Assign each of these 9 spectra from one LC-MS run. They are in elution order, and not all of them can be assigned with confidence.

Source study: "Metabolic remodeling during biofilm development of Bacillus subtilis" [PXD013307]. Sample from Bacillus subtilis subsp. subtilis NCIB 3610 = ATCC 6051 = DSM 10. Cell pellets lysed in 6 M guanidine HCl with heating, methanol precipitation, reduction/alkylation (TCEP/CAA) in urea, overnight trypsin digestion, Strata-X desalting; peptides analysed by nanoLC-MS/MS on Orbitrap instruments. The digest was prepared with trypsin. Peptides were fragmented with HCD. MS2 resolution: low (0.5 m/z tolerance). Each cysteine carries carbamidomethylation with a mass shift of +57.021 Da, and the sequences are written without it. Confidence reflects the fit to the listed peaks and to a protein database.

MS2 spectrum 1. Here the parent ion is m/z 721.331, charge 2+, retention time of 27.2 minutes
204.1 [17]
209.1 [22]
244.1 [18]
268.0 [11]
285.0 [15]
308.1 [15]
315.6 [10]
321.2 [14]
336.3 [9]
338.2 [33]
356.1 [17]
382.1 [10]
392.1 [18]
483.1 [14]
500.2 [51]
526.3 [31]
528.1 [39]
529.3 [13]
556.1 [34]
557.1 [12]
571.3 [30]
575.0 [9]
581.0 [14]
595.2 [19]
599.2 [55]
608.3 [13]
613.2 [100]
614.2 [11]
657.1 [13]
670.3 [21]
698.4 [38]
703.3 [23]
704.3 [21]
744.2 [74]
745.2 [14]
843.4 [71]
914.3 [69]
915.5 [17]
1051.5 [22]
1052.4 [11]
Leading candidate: GGEFHAVMGPN[Ammonia-loss]GTGK
Confidence: fair, 70%
Precursor neutral mass: 1440.647 Da
Identified fragments:
204.1 [17] = y2
209.1 [22] = unknown
244.1 [18] = b3
268.0 [11] = unknown
285.0 [15] = unknown
308.1 [15] = unknown
315.6 [10] = unknown
321.2 [14] = unknown
336.3 [9] = unknown
338.2 [33] = unknown
356.1 [17] = unknown
382.1 [10] = unknown
392.1 [18] = unknown
483.1 [14] = unknown
500.2 [51] = a5
526.3 [31] = y11++
528.1 [39] = b5
529.3 [13] = unknown
556.1 [34] = y6
557.1 [12] = y6 M+1
571.3 [30] = a6
575.0 [9] = unknown
581.0 [14] = b6-H2O
595.2 [19] = y7-H2O
599.2 [55] = b6
608.3 [13] = unknown
613.2 [100] = y7
614.2 [11] = y7 M+1
657.1 [13] = unknown
670.3 [21] = a7
698.4 [38] = b7
703.3 [23] = unknown
704.3 [21] = unknown
744.2 [74] = y8
745.2 [14] = y8 M+1
843.4 [71] = y9
914.3 [69] = y10
915.5 [17] = y10 M+1
1051.5 [22] = y11
1052.4 [11] = y11 M+1

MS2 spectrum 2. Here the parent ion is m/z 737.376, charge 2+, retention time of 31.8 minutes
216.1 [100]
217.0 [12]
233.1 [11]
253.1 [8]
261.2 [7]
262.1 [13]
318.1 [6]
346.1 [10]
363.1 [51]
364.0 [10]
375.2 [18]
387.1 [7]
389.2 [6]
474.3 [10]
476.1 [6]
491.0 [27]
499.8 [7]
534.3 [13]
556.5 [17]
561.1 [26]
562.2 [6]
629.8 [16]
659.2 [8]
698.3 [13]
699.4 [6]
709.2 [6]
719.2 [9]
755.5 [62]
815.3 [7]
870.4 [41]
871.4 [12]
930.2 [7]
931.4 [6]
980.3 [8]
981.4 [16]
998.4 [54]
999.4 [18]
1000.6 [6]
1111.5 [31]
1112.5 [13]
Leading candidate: SQFLQN[Deamidated]GHSVLSR
Confidence: firm, 99%
Calculated mass: 1472.7372 Da | Intensity explained: 81% | From protein: Leucine dehydrogenase (yqiT, P54531) | Residues: 351-363 | Precursor neutral mass: 1472.737 Da | Residues whose order the peaks leave open: S1-Q2, S12-R13
Identified fragments:
216.1 [100] = b2
217.0 [12] = unknown
233.1 [11] = unknown
253.1 [8] = unknown
261.2 [7] = unknown
262.1 [13] = y2
318.1 [6] = unknown
346.1 [10] = b3-NH3
363.1 [51] = b3
364.0 [10] = b3 M+1
375.2 [18] = y3
387.1 [7] = unknown
389.2 [6] = unknown
474.3 [10] = y4
476.1 [6] = b4
491.0 [27] = unknown
499.8 [7] = y9++
534.3 [13] = unknown
556.5 [17] = y10++
561.1 [26] = y5
562.2 [6] = y5 M+1
629.8 [16] = y11++
659.2 [8] = unknown
698.3 [13] = y6
699.4 [6] = y6 M+1
709.2 [6] = unknown
719.2 [9] = b6
755.5 [62] = y7
815.3 [7] = unknown
870.4 [41] = y8
871.4 [12] = y8 M+1
930.2 [7] = unknown
931.4 [6] = unknown
980.3 [8] = y9-H2O
981.4 [16] = y9-NH3
998.4 [54] = y9
999.4 [18] = y9 M+1
1000.6 [6] = unknown
1111.5 [31] = y10
1112.5 [13] = y10 M+1

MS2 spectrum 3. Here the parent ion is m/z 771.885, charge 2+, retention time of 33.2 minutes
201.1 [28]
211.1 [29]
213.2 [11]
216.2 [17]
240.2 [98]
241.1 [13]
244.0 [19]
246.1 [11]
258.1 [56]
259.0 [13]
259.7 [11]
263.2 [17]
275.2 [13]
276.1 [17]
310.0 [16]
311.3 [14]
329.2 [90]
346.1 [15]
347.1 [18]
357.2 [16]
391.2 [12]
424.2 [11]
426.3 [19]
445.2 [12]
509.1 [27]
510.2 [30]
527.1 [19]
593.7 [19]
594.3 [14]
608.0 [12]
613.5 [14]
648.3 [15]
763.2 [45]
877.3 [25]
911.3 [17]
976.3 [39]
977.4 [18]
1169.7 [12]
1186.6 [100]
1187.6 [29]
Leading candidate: ISGVPIVNNEEDQ[Deamidated]K
Confidence: tentative, 55%
Not ruled out: ISGVPIVNN[Deamidated]EEDQK (speculative, 35%); ISGVPIVN[Deamidated]NEEDQK (speculative, 5%)
The site of the modification is ambiguous.
From protein: Inosine-5'-monophosphate dehydrogenase (guaB, P21879) | Residues: 120-133 | Precursor neutral mass: 1541.755 Da
Identified fragments, taking the likeliest candidate:
201.1 [28] = b2
211.1 [29] = unknown
213.2 [11] = unknown
216.2 [17] = unknown
240.2 [98] = b3-H2O
241.1 [13] = unknown
244.0 [19] = unknown
246.1 [11] = unknown
258.1 [56] = b3
259.0 [13] = unknown
259.7 [11] = unknown
263.2 [17] = unknown
275.2 [13] = unknown
276.1 [17] = y2
310.0 [16] = unknown
311.3 [14] = unknown
329.2 [90] = a4
346.1 [15] = unknown
347.1 [18] = unknown
357.2 [16] = b4
391.2 [12] = y3
424.2 [11] = unknown
426.3 [19] = a5
445.2 [12] = unknown
509.1 [27] = unknown
510.2 [30] = unknown
527.1 [19] = unknown
593.7 [19] = y10++
594.3 [14] = unknown
608.0 [12] = unknown
613.5 [14] = unknown
648.3 [15] = b7-H2O
763.2 [45] = unknown
877.3 [25] = y7
911.3 [17] = unknown
976.3 [39] = y8
977.4 [18] = y8 M+1
1169.7 [12] = unknown
1186.6 [100] = y10
1187.6 [29] = y10 M+1

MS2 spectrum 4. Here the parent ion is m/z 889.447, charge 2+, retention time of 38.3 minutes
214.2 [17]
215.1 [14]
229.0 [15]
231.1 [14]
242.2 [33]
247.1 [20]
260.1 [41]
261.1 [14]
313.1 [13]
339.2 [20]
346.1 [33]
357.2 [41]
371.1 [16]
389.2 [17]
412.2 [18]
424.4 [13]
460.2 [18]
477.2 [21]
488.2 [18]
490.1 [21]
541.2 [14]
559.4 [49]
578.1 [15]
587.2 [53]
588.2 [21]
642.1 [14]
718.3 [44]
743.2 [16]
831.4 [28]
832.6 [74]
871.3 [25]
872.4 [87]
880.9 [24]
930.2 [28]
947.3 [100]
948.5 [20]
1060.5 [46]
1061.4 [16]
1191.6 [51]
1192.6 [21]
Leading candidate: KIDMVMINNNN[Deamidated]TELK
Confidence: speculative, 35%
Not ruled out: KIDMVMINNN[Deamidated]NTELK (speculative, 25%); KIDMVMIN[Deamidated]NNNTELK (speculative, 20%); KIDMVMINN[Deamidated]NNTELK (speculative, 15%)
The site of the modification is ambiguous.
From protein: Oligopeptide-binding protein OppA (oppA, P24141) | Residues: 247-261 | Precursor neutral mass: 1776.879 Da
Identified fragments, taking the likeliest candidate:
214.2 [17] = a2
215.1 [14] = unknown
229.0 [15] = unknown
231.1 [14] = unknown
242.2 [33] = b2
247.1 [20] = unknown
260.1 [41] = y2
261.1 [14] = unknown
313.1 [13] = unknown
339.2 [20] = b3-H2O
346.1 [33] = unknown
357.2 [41] = b3
371.1 [16] = y3-H2O
389.2 [17] = y3
412.2 [18] = unknown
424.4 [13] = unknown
460.2 [18] = a4
477.2 [21] = unknown
488.2 [18] = b4
490.1 [21] = y4
541.2 [14] = unknown
559.4 [49] = unknown
578.1 [15] = unknown
587.2 [53] = b5
588.2 [21] = b5 M+1
642.1 [14] = unknown
718.3 [44] = b6
743.2 [16] = unknown
831.4 [28] = b7
832.6 [74] = unknown
871.3 [25] = unknown
872.4 [87] = unknown
880.9 [24] = unknown
930.2 [28] = unknown
947.3 [100] = y8
948.5 [20] = y8 M+1
1060.5 [46] = y9
1061.4 [16] = y9 M+1
1191.6 [51] = y10
1192.6 [21] = y10 M+1

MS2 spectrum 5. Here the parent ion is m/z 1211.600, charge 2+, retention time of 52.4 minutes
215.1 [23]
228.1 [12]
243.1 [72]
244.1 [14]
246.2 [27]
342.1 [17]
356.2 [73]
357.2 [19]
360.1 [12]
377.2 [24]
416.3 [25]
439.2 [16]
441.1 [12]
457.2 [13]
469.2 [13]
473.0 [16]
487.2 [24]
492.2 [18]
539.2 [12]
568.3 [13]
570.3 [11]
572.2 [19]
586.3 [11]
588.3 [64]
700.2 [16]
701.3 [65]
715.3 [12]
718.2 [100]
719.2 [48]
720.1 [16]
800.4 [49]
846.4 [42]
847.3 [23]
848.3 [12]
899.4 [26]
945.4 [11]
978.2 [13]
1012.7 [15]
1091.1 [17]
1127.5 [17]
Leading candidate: LELLTEEQFNEMVKPEDMVK
Confidence: firm, 99%
Calculated mass: 2421.1807 Da | Intensity explained: 63% | From protein: Fumarate hydratase class II (fumC, P07343) | Residues: 440-459 | Precursor neutral mass: 2421.185 Da | Residues whose order the peaks leave open: L1-E2, E6-M12, P15-E16, V19-K20
Identified fragments:
215.1 [23] = a2
228.1 [12] = y2-H2O
243.1 [72] = b2
244.1 [14] = unknown
246.2 [27] = y2
342.1 [17] = unknown
356.2 [73] = b3
357.2 [19] = b3 M+1
360.1 [12] = y3-NH3
377.2 [24] = y3
416.3 [25] = unknown
439.2 [16] = unknown
441.1 [12] = unknown
457.2 [13] = unknown
469.2 [13] = b4
473.0 [16] = unknown
487.2 [24] = unknown
492.2 [18] = y4
539.2 [12] = unknown
568.3 [13] = unknown
570.3 [11] = b5
572.2 [19] = unknown
586.3 [11] = unknown
588.3 [64] = unknown
700.2 [16] = y6-H2O
701.3 [65] = y6-NH3
715.3 [12] = unknown
718.2 [100] = y6
719.2 [48] = y6 M+1
720.1 [16] = unknown
800.4 [49] = a7
846.4 [42] = y7
847.3 [23] = y7 M+1
848.3 [12] = unknown
899.4 [26] = unknown
945.4 [11] = y8
978.2 [13] = unknown
1012.7 [15] = unknown
1091.1 [17] = unknown
1127.5 [17] = unknown

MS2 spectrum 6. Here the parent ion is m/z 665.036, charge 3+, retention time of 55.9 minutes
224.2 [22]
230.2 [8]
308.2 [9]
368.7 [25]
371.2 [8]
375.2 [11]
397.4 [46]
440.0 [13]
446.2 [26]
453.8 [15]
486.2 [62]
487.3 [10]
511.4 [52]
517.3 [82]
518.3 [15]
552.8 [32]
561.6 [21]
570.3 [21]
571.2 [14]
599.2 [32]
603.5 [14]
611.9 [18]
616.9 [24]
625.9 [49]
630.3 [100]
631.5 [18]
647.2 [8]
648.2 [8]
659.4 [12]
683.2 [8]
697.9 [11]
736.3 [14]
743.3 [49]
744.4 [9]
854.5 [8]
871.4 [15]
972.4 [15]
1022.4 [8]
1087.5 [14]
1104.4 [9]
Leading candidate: QIFD[Dehydrated]IHGLDTQIIAASIR
Confidence: good, 85%
Calculated mass: 1992.0793 Da | Intensity explained: 79% | From protein: Transaldolase (tal, P19669) | Residues: 150-167 | Precursor neutral mass: 1992.086 Da | Residues whose order the peaks leave open: Q1-D4, S16-R18
Identified fragments:
224.2 [22] = unknown
230.2 [8] = unknown
308.2 [9] = unknown
368.7 [25] = b6++
371.2 [8] = b3-H2O
375.2 [11] = y3
397.4 [46] = b7++
440.0 [13] = unknown
446.2 [26] = y4
453.8 [15] = b8++
486.2 [62] = b4
487.3 [10] = b4 M+1
511.4 [52] = b9++
517.3 [82] = y5
518.3 [15] = y5 M+1
552.8 [32] = b10-H2O++
561.6 [21] = b10++
570.3 [21] = unknown
571.2 [14] = unknown
599.2 [32] = b5
603.5 [14] = unknown
611.9 [18] = unknown
616.9 [24] = unknown
625.9 [49] = b11++
630.3 [100] = y6
631.5 [18] = y6 M+1
647.2 [8] = unknown
648.2 [8] = unknown
659.4 [12] = unknown
683.2 [8] = unknown
697.9 [11] = y13++
736.3 [14] = b6
743.3 [49] = y7
744.4 [9] = y7 M+1
854.5 [8] = y8-NH3
871.4 [15] = y8
972.4 [15] = y9
1022.4 [8] = unknown
1087.5 [14] = y10
1104.4 [9] = unknown

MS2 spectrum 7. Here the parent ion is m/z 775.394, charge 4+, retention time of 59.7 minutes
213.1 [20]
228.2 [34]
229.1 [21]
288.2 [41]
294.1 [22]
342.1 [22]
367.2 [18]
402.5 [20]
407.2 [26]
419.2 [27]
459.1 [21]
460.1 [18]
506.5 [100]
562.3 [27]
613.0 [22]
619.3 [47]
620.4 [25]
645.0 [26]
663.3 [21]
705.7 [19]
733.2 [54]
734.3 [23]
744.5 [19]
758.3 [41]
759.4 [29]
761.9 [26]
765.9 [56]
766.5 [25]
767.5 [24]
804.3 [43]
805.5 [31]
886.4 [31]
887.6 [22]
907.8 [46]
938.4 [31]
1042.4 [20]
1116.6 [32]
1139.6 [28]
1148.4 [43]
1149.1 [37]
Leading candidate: HGVIVINAPN[Deamidated]GNTISTAEHTFAM[Oxidation]ISSLMR
Confidence: speculative, 35%
Not ruled out: HGVIVINAPNGN[Deamidated]TISTAEHTFAM[Oxidation]ISSLMR (speculative, 10%); HGVIVINAPNGNTISTAEHTFAM[Oxidation]ISSLMR as its M+1 isotope (speculative, 5%)
Precursor neutral mass: 3097.547 Da
Identified fragments, taking the likeliest candidate:
213.1 [20] = unknown
228.2 [34] = unknown
229.1 [21] = unknown
288.2 [41] = y2-H2O
294.1 [22] = b3
342.1 [22] = unknown
367.2 [18] = b7++
402.5 [20] = b8++
407.2 [26] = b4
419.2 [27] = y3
459.1 [21] = unknown
460.1 [18] = unknown
506.5 [100] = y4 or b5
562.3 [27] = unknown
613.0 [22] = unknown
619.3 [47] = b6
620.4 [25] = b6 M+1
645.0 [26] = b13++
663.3 [21] = unknown
705.7 [19] = unknown
733.2 [54] = b7
734.3 [23] = b7 M+1
744.5 [19] = unknown
758.3 [41] = unknown
759.4 [29] = unknown
761.9 [26] = unknown
765.9 [56] = y21+++
766.5 [25] = unknown
767.5 [24] = unknown
804.3 [43] = b8
805.5 [31] = unknown
886.4 [31] = b18-H2O++
887.6 [22] = unknown
907.8 [46] = unknown
938.4 [31] = unknown
1042.4 [20] = y19++
1116.6 [32] = unknown
1139.6 [28] = unknown
1148.4 [43] = y21++
1149.1 [37] = unknown

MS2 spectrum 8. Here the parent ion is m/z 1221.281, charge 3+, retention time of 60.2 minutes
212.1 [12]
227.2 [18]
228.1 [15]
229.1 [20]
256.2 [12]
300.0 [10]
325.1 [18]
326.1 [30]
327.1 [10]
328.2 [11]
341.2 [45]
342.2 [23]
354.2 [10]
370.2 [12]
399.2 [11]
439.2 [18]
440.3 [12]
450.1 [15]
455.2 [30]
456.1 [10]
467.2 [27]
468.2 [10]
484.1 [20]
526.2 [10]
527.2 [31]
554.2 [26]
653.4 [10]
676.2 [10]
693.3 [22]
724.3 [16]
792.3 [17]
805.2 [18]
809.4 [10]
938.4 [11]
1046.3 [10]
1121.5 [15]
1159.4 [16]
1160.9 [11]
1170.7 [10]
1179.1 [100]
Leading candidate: AALNNPEVEVVAVNDLTDANMLAHLLQ[Deamidated]YDSVHGK
Confidence: speculative, 30%
Not ruled out: AALNNPEVEVVAVNDLTDAN[Deamidated]MLAHLLQYDSVHGK (speculative, 25%); AALNNPEVEVVAVN[Deamidated]DLTDANMLAHLLQYDSVHGK (speculative, 20%); AALNNPEVEVVAVNDLTDANMLAHLLQYDSVHGK as its M+1 isotope (speculative, 5%)
From protein: Glyceraldehyde-3-phosphate dehydrogenase 1 (gapA, P09124) | Residues: 20-53 | Precursor neutral mass: 3660.821 Da
Identified fragments, taking the likeliest candidate:
212.1 [12] = unknown
227.2 [18] = unknown
228.1 [15] = unknown
229.1 [20] = unknown
256.2 [12] = b3
300.0 [10] = unknown
325.1 [18] = unknown
326.1 [30] = unknown
327.1 [10] = unknown
328.2 [11] = unknown
341.2 [45] = y3
342.2 [23] = unknown
354.2 [10] = unknown
370.2 [12] = b4
399.2 [11] = unknown
439.2 [18] = unknown
440.3 [12] = y4
450.1 [15] = unknown
455.2 [30] = unknown
456.1 [10] = unknown
467.2 [27] = b5-NH3
468.2 [10] = b5-NH3 M+1
484.1 [20] = b5
526.2 [10] = unknown
527.2 [31] = y5
554.2 [26] = unknown
653.4 [10] = unknown
676.2 [10] = unknown
693.3 [22] = b7-NH3
724.3 [16] = unknown
792.3 [17] = b8-NH3
805.2 [18] = y7
809.4 [10] = b8
938.4 [11] = b9
1046.3 [10] = unknown
1121.5 [15] = y20++
1159.4 [16] = unknown
1160.9 [11] = unknown
1170.7 [10] = unknown
1179.1 [100] = unknown

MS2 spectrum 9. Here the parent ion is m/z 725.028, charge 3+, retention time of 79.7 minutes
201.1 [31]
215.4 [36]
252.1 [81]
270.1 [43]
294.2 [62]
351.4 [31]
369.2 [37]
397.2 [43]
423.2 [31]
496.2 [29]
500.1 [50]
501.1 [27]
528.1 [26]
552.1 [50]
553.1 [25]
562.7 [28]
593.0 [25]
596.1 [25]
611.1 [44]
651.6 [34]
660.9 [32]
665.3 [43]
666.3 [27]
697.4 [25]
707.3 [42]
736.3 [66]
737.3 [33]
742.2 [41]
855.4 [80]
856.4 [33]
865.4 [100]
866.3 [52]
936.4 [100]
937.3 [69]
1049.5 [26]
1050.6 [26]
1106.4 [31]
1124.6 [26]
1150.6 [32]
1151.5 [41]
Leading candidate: MEN[Ammonia-loss]GIVDLPATLAEALEEFK
Confidence: fair, 70%
Precursor neutral mass: 2172.062 Da
Identified fragments:
201.1 [31] = unknown
215.4 [36] = unknown
252.1 [81] = unknown
270.1 [43] = unknown
294.2 [62] = y2
351.4 [31] = unknown
369.2 [37] = unknown
397.2 [43] = unknown
423.2 [31] = y3
496.2 [29] = unknown
500.1 [50] = unknown
501.1 [27] = unknown
528.1 [26] = b5
552.1 [50] = y4
553.1 [25] = unknown
562.7 [28] = b11++
593.0 [25] = unknown
596.1 [25] = unknown
611.1 [44] = y11++
651.6 [34] = unknown
660.9 [32] = unknown
665.3 [43] = y5
666.3 [27] = unknown
697.4 [25] = unknown
707.3 [42] = unknown
736.3 [66] = y6
737.3 [33] = y6 M+1
742.2 [41] = b7
855.4 [80] = b8
856.4 [33] = b8 M+1
865.4 [100] = y7
866.3 [52] = y7 M+1
936.4 [100] = y8
937.3 [69] = y8 M+1
1049.5 [26] = y9
1050.6 [26] = unknown
1106.4 [31] = unknown
1124.6 [26] = b11
1150.6 [32] = y10
1151.5 [41] = unknown